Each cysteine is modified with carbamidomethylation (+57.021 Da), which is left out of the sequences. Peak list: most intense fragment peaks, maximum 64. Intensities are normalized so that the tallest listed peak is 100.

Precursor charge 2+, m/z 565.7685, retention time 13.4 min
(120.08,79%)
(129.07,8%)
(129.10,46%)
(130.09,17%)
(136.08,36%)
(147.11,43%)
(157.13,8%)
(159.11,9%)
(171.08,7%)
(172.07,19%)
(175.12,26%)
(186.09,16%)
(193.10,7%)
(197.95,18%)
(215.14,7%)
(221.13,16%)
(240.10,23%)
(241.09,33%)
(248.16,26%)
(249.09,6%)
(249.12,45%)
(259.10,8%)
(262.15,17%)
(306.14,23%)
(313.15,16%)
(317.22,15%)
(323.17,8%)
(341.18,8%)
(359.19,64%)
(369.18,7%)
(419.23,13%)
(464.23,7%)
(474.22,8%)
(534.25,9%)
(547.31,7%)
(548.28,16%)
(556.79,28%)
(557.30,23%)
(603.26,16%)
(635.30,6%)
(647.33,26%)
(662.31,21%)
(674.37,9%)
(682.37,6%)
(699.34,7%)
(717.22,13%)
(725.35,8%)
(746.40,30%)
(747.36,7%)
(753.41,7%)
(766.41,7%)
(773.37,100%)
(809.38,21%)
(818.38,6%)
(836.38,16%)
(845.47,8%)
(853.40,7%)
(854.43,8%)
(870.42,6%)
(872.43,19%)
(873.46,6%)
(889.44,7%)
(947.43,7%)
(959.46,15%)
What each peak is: y1-H2O 129.10, y1-NH3 130.09, y1 147.11, b2 172.07, b3-H2O 241.09, b3 259.10, y3-H2O 341.18, y3 359.19, y4 474.22, y5 603.26, y7 773.37, y8-H2O 854.43, y8 872.43, y9 959.46
Assignment: GNSVGIEDPDK
Estimated probability: 99%
Mods: none
Error: -2.4 ppm
Intensity explained: 35%
Bonds covered: 7 of 10
Precursor neutral mass: 1129.522 Da
Stretches of unproven order: G1-N2, G5-I6, P9-D10
Looks chimeric with: QGTVVLDSNAK, charge 2, m/z 566.30; its peaks: b2 186.09, y5 534.25, y6 647.33, y7 746.40, y8 845.47

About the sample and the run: Digestion: trypsin. Peptides were fragmented with HCD.